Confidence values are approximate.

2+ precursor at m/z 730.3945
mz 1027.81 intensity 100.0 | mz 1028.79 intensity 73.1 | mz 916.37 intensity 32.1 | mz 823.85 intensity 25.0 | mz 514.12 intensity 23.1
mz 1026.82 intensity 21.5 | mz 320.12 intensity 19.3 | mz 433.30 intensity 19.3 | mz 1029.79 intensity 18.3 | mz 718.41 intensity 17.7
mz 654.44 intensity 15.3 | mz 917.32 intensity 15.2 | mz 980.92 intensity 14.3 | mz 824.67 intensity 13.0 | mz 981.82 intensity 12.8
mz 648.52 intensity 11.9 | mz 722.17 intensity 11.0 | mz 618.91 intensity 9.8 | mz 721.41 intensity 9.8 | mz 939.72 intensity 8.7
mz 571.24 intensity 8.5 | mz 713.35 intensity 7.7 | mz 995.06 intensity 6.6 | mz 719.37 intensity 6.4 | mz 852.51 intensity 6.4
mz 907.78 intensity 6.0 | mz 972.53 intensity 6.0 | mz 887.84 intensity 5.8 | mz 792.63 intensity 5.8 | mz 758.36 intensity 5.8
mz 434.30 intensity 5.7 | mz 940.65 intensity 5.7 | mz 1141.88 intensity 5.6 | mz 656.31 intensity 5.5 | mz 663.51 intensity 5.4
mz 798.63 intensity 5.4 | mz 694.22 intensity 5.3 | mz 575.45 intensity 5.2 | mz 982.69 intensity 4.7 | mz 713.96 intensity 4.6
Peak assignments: y(8) = 718.41, y(11) = 1027.81, y(12)^2 = 571.24, b(3) = 320.12, b(4) = 433.30, b(12) = 1141.88, prec-18^2 = 721.41, b(4) 13C = 434.30, y(8) 13C = 719.37, y(11) 13C = 1028.79
Peptide call: DGFIPVIASVAADGK
Posterior probability: 0.90
Runners-up: none
Mass error: +1.8 ppm
Share of listed intensity explained: 45%
Cleavages seen: 4 of 14
Precursor neutral mass: 1458.774 Da

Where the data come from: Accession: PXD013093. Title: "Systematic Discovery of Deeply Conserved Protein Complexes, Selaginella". The specimen is from Selaginella moellendorffii. Digestion of the proteins employed trypsin. The instrument was Orbitrap Fusion Lumos. Fragment tolerance: 0.5 m/z.